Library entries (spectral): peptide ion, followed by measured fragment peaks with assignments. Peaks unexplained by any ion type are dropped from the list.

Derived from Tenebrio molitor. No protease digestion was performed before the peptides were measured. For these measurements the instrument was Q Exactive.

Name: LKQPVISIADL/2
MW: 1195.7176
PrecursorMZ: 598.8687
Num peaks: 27
84.044 27 immonium Q-NH3
84.082 72 immonium K-NH3
86.097 999 immonium L/I
101.071 70 immonium Q
132.102 231 y_1
173.128 64 internal-IS-CO
185.129 28 internal-IA
187.071 100 internal-AD
197.129 40 internal-PV
201.123 164 internal-IS
229.118 42 y_2-H2O
242.186 79 b_2
247.129 238 y_2
272.161 45 internal-SIA
282.182 46 internal-VIS-H2O
300.192 80 internal-VIS
318.166 77 y_3
370.245 82 b_3
387.189 53 internal-SIAD
518.282 40 y_5
566.367 39 b_5
679.450 141 b_6
748.471 21 b_7-H2O
766.484 66 b_7
879.573 49 b_8
950.604 78 b_9
1065.628 62 b_10
Match confidence: confident, 99%